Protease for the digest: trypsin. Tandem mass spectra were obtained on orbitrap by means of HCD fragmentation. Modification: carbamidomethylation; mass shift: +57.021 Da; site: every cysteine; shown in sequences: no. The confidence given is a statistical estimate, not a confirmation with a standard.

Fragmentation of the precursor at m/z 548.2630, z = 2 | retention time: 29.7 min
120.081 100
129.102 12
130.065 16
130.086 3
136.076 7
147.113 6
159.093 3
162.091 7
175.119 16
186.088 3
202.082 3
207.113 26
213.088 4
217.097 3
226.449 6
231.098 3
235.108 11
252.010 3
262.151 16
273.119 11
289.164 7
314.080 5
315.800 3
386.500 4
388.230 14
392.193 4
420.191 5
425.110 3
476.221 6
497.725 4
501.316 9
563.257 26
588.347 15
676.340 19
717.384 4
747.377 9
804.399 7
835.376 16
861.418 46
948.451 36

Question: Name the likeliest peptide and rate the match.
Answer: FSGGAISWDR [99%]

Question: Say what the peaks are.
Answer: 175.119 y1 +R, 476.221 y3 +WD, 563.257 y4 +S, 676.340 y5 +I, 747.377 y6 +A, 804.399 y7 +G, 861.418 y8 +G, 948.451 y9 +S, 235.108 b2 +FS, 420.191 b5 +GGA, 273.119 y2-NH3, 217.097 b2-H2O, 207.113 a2, 392.193 a5, 186.088 GGA internal, 202.082 SGG internal, 120.081 imm F, 159.093 imm W

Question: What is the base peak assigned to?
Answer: m/z 120.081 is assigned as imm F, that is, the immonium ion of phenylalanine.